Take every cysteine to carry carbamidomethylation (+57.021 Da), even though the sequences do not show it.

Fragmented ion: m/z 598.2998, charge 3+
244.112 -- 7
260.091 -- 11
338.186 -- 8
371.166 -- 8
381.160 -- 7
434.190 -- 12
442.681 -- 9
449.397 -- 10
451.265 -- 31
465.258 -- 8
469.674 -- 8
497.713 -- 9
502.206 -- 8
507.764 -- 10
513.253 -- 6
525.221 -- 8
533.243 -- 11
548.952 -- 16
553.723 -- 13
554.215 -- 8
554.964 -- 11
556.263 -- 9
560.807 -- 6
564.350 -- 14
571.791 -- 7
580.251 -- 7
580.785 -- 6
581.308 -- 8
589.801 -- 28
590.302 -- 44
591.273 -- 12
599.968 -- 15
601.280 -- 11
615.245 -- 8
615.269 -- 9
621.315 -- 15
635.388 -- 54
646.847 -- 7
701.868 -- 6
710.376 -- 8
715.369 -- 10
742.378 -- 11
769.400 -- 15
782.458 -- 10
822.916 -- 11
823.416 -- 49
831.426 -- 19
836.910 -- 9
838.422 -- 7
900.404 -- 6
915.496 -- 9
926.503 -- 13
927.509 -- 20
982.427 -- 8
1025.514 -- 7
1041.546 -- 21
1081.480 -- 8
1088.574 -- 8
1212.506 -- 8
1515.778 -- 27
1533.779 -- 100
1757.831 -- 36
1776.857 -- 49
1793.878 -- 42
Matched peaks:
* 338.186 = y(2)
* 371.166 = internal QNQ
* 434.190 = b(7)^2
* 451.265 = y(3)
* 497.713 = b(9)-17^2
* 502.206 = b(4)
* 564.350 = y(4)
* 580.785 = y(10)-18^2
* 589.801 = y(10)^2
* 615.269 = b(11)^2
* 635.388 = y(5)
* 701.868 = y(12)-17^2
* 710.376 = y(12)^2
* 782.458 = y(6)
* 822.916 = y(14)-17^2
* 831.426 = y(14)^2
* 926.503 = y(8)
* 1041.546 = y(9)
* 1212.506 = b(11)-17
* 1515.778 = y(13)-18
* 1533.779 = y(13)
Top candidate: MQNQLHN(deam)GSFAILYR
Estimated confidence: firm
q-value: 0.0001; Neutral mass: 1791.878 Da; Order not shown by the fragments: G8-S9, Y14-R15

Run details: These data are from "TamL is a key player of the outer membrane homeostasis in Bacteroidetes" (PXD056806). Taxon: Flavobacterium johnsoniae. Conditions of this sample: medium: CYE medium. The sample was digested using trypsin. The peptides were measured on timsTOF Pro.